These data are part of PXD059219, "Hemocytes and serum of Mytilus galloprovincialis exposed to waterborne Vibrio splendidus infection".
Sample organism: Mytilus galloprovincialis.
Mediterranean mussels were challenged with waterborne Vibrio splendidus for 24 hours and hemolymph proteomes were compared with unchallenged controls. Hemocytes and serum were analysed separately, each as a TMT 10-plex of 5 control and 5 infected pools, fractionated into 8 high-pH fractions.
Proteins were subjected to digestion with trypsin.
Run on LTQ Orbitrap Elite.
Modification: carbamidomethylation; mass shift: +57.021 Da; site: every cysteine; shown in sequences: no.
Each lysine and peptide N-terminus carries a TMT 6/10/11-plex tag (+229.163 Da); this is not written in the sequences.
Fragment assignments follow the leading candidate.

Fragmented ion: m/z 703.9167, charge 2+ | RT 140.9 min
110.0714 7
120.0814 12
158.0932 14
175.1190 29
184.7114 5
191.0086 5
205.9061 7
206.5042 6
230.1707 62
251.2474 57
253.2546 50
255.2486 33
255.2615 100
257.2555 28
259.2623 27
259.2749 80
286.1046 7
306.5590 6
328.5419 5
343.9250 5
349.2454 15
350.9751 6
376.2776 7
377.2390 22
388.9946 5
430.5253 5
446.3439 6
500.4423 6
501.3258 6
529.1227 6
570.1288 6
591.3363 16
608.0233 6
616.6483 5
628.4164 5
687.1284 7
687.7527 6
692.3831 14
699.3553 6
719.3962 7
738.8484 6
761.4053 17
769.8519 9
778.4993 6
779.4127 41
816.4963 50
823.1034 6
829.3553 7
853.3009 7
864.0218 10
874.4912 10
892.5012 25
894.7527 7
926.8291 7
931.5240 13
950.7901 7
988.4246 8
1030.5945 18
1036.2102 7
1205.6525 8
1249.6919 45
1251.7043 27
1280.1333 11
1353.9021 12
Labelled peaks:
y1 175.1190
y6 628.4164
y8 816.4963
y9 931.5240
y10 1030.5945
b1 377.2390
b3 591.3363
b4 692.3831
b5 779.4127
b6 892.5012
y1-NH3 158.0932
b5-H2O 761.4053
b6-H2O 874.4912
a1 349.2454
Imm-F 120.0814
whole tag 230.1707
Match: FVDTSLLVAGR
P(correct): 99%
Other contenders: none
PTMs: only the fixed ones; Formula: C61[13C]4H108N15[15N]O18; Mass error: +4.0 ppm; Matched intensity: 34%; Backbone bonds with an ion: 7 of 10; Measured neutral mass: 1405.819 Da; Residues the ladder does not order: L7-G10